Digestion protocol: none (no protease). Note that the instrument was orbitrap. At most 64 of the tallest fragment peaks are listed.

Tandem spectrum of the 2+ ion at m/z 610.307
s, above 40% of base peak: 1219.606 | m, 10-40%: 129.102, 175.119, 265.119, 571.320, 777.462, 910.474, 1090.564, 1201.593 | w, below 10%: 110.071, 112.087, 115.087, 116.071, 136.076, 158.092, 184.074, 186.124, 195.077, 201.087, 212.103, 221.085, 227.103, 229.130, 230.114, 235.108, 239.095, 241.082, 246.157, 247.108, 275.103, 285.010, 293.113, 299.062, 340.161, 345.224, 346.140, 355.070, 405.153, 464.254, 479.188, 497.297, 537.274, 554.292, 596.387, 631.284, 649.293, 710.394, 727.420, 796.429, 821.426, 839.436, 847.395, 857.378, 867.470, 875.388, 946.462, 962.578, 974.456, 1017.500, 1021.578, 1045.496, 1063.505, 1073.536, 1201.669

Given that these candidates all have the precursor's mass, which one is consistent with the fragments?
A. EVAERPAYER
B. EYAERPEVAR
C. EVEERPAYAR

Pick B, EYAERPEVAR. Matched ions (b and y): 3 for A, 12 for B and 5 for C.

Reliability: 99%
Labelled peaks:
112.087 immonium R-NH3
136.076 immonium Y
158.092 y1-NH3
175.119 y1
229.130 y2-NH3
246.157 y2
265.119 a2
275.103 b2-H2O
293.113 b2
345.224 y3
346.140 b3-H2O
464.254 y8++
537.274 y9-NH3++
554.292 y5-NH3
571.320 y5
631.284 b5-H2O
649.293 b5
710.394 y6-NH3
727.420 y6
839.436 y7-NH3
847.395 a7
857.378 b7-H2O
875.388 b7
910.474 y8-NH3
946.462 a8
974.456 b8
1017.500 a9
1045.496 b9
1073.536 y9-NH3
1090.564 y9
1219.606 precursor